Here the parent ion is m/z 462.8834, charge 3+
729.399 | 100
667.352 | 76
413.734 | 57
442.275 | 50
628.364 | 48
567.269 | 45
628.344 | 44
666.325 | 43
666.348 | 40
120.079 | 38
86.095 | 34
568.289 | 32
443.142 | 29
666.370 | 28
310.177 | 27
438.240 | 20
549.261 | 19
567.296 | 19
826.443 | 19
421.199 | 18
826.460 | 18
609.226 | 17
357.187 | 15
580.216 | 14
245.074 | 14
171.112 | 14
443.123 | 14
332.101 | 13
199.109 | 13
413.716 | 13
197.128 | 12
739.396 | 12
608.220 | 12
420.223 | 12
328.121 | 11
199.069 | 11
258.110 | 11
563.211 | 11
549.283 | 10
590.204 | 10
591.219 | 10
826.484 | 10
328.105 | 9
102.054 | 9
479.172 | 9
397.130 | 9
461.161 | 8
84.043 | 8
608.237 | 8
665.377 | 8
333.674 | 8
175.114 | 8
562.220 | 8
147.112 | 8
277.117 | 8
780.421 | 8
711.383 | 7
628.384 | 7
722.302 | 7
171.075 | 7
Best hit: ESEDFIVEQYK
Posterior probability: 0.99
PTMs: none; Calculated monoisotopic mass: 1385.6351 Da; Precursor error: -4.8 ppm; Explained intensity: 28%; Protein's organism: Homo sapiens; Residues the ladder does not order: E1-D4
Annotation:
567.269 → y4
666.348 → y5
120.079 → F immonium
86.095 → L/I immonium
443.142 → b4-H2O
310.177 → y2
438.240 → y3
549.261 → y4-H2O
608.220 → b5
420.223 → y3-H2O
199.069 → b2-H2O
590.204 → b5-H2O
102.054 → a1
461.161 → b4
84.043 → E-H2O immonium
333.674 → y5++
147.112 → y1

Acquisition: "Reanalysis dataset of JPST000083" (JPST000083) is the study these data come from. The biological material was derived from Homo sapiens. Deep proteome profiling of a human induced pluripotent stem cell line by single-shot LC-MS/MS on a two-meter monolithic silica C18 capillary column without prefractionation. there are no experimental groups. iPSC protein digest analysed without prefractionation on a two-meter monolithic silica C18 capillary column coupled to a TripleTOF 5600; data searched with ProteinPilot, X!Tandem and Comet against UniProt/Swiss-Prot human. Recorded for this sample: strain: 414C2 induced pluripotent stem cell line; material: cells. Protein digestion was performed with trypsin. Tandem mass spectra were obtained on TripleTOF 5600.